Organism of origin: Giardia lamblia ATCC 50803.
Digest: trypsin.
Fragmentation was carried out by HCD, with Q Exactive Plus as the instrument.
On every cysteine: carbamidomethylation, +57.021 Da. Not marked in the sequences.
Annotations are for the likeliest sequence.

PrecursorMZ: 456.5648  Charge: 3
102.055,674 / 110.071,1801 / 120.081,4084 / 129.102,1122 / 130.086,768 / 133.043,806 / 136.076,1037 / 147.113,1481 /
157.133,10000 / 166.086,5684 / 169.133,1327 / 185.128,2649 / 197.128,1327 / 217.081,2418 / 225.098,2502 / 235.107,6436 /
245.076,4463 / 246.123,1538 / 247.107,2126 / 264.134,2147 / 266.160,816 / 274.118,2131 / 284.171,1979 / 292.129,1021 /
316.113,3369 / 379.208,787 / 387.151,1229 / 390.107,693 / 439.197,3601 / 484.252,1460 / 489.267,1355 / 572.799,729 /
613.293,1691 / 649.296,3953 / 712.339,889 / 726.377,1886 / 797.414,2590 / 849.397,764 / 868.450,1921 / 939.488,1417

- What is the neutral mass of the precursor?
  1366.673 Da, i.e. (m/z − 1.00728) × 3.

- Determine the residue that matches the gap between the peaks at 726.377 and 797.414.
  Difference 71.037, in line with alanine (A) (residue mass 71.037).

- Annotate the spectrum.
  147.113: y1 +K | 284.171: y2 +H | 484.252: y4 +AE | 613.293: y5 +E | 726.377: y6 +L | 797.414: y7 +A | 868.450: y8 +A | 939.488: y9 +A | 185.128: b2 +AL | 129.102: y1-H2O | 130.086: y1-NH3 | 266.160: y2-H2O | 157.133: a2 | 316.113: internal DEA | 387.151: internal DEAA | 102.055: E immonium | 110.071: H immonium

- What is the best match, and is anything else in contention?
  ALDEAAALEAEHK
Confidence in the match: 99%
Other candidates: n/a

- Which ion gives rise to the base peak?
  m/z 157.133 corresponds to a2, i.e. the first 2 residues (AL), charge 1+, minus CO.

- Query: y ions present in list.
  y1, y2, y4, y5, y6, y7, y8 and y9.

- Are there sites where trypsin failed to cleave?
  Missed cleavages: none.

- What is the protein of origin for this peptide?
  Axoneme-associated protein GASP-180 (GL50803_0013475, A0A644F9I4, Giardia intestinalis), residues 1250 to 1262.